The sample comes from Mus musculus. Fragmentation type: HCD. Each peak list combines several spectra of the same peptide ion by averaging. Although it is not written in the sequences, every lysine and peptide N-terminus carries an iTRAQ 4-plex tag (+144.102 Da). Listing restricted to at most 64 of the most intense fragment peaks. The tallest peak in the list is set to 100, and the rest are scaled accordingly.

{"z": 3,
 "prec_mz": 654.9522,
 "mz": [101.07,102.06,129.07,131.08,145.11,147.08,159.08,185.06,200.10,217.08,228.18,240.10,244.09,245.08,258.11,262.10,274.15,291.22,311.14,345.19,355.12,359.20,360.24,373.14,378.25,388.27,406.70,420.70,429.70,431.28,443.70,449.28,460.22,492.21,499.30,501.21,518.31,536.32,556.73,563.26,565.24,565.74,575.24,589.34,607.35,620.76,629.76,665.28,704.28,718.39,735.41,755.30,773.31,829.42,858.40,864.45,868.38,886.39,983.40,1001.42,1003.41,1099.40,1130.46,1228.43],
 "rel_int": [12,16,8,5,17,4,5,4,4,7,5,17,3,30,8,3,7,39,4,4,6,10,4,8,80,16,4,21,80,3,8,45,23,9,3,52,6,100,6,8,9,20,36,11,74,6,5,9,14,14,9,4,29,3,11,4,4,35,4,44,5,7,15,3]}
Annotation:
mz,ion
291.22,y1
378.25,y2
449.28,y3
536.32,y4
607.35,y5
735.41,y6
864.45,y7
274.15,b1
345.19,b2
460.22,b3
575.24,b4
704.28,b5
1099.40,b8
1228.43,b9
360.24,y2-H2O
431.28,y3-H2O
518.31,y4-H2O
589.34,y5-H2O
718.39,y6-NH3
359.20,y6-H2O++
773.31,b6-H3PO4
886.39,b7-H3PO4
1001.42,b8-H3PO4
1130.46,b9-H3PO4
131.08,internal AS-CO
159.08,internal AS
200.10,internal QA
217.08,internal DE-CO
240.10,internal EQ-H2O
245.08,internal DE
258.11,internal EQ
355.12,internal DEQ-H2O
373.14,internal DEQ
101.07,imm Q
102.06,imm E
145.11,whole tag
Possible peptides:
1. EADDES[+79.9663]LDEQASASK (secure)
Mods: phosphorylation on S6
Theoretical neutral mass: 1961.8347 Da
Protein match: Cdc42 effector protein 4 (Cdc42ep4, Q9JM96)
Location: 59-73
Order taken from the database: S6-D8